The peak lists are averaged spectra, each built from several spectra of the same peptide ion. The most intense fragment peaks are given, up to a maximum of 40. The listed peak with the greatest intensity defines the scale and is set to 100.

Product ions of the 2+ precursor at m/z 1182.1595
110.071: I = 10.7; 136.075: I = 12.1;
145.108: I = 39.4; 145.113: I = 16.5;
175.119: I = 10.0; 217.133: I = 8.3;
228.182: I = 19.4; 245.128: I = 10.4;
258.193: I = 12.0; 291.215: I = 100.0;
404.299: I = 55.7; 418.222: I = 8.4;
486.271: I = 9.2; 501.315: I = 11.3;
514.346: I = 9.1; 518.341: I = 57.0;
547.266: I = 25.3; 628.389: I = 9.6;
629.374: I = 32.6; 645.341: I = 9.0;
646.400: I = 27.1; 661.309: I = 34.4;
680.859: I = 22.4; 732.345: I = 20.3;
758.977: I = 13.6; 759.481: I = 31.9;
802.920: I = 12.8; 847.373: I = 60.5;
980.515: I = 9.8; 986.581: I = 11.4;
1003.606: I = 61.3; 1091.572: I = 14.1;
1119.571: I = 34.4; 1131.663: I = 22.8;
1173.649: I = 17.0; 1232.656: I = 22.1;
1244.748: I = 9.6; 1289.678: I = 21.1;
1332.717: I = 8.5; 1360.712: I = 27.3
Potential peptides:
  (itraq4)-LC(cam)ENADK(itraq4)LGAPFLQNLK(itraq4), probability 99%
Modified residues: an iTRAQ 4-plex tag on the N-terminus, carbamidomethylation on C2, an iTRAQ 4-plex tag on K7 and an iTRAQ 4-plex tag on K17 | Molecular formula: C97[13C]9H175N26[15N]3O29S | Monoisotopic mass: 2362.3044 Da | Protein: Ornithine aminotransferase (OAT, Q6LFH8) | Protein's organism: Plasmodium falciparum | Order not shown by the fragments: P11-F12
Peaks accounted for:
y(1) 291.215
y(2) 404.299
y(3) 518.341
y(4) 646.400
y(5) 759.481
y(7) 1003.606
y(9) 1131.663
y(10) 1244.748
y(11)++ 758.977
b(1) 258.193
b(2) 418.222
b(3) 547.266
b(4) 661.309
b(5) 732.345
b(6) 847.373
b(7) 1119.571
b(8) 1232.656
b(9) 1289.678
b(9)++ 645.341
b(10) 1360.712
b(10)++ 680.859
b(12)++ 802.920
b(15)++ 980.515
y(3)-NH3 501.315
y(4)-H2O 628.389
y(4)-NH3 629.374
y(7)-NH3 986.581
a(7) 1091.572
a(10) 1332.717
p-NH3++ 1173.649
int(PF-CO) 217.133
int(PF) 245.128
int(PFLQ) 486.271
int(K(itraq4)LGA) 514.346
whole tag 145.108

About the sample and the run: Material from Plasmodium falciparum was analysed. Fragmentation technique: HCD.